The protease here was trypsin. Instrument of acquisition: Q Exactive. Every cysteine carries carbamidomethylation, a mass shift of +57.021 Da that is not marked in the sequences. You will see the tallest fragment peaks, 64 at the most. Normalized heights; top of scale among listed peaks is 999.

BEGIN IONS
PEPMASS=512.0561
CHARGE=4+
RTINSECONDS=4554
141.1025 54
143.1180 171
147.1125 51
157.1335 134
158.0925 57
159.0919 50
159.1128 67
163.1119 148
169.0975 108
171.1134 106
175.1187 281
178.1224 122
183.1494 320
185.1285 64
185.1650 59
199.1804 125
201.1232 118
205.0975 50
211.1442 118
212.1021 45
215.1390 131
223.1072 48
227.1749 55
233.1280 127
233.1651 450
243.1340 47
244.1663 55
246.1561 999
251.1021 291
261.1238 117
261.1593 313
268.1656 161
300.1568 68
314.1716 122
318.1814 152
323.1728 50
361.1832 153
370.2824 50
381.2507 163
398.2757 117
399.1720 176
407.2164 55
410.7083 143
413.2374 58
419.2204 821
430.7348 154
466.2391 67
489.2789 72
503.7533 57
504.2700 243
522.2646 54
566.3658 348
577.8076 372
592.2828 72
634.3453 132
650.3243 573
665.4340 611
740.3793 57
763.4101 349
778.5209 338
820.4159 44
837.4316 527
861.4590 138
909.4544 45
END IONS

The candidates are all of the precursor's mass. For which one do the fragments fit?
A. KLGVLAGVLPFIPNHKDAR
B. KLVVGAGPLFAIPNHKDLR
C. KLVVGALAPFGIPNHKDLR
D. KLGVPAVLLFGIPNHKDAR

It is D, KLGVPAVLLFGIPNHKDAR. Matched fragment ions of the b and y series: 8 for A, 1 for B, 1 for C and 14 for D.

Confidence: high, 99%
Assigned peaks: 175.1187 = y(1) +R; 246.1561 = y(2) +A; 361.1832 = y(3) +D; 489.2789 = y(4) +K; 740.3793 = y(6) +NH; 837.4316 = y(7) +P; 419.2204 = y(7)++; 504.2700 = y(9)++ +GI; 577.8076 = y(10)++ +F; 634.3453 = y(11)++ +L; 398.2757 = b(4); 566.3658 = b(6) +PA; 665.4340 = b(7) +V; 778.5209 = b(8) +L; 158.0925 = y(1)-NH3; 410.7083 = y(7)-NH3++; 141.1025 = b(3)-H2O++; 381.2507 = b(4)-NH3; 370.2824 = a(4); 143.1180 = internal-LG-CO; 169.0975 = internal-PA; 171.1134 = internal-LG; 183.1494 = internal-IP-CO; 199.1804 = internal-LL-CO; 205.0975 = internal-FG; 211.1442 = internal-IP; 212.1021 = internal-PN; 227.1749 = internal-LL; 233.1651 = internal-LF-CO; 261.1593 = internal-LF; 268.1656 = internal-VPA; 318.1814 = internal-LFG; 592.2828 = internal-PNHKD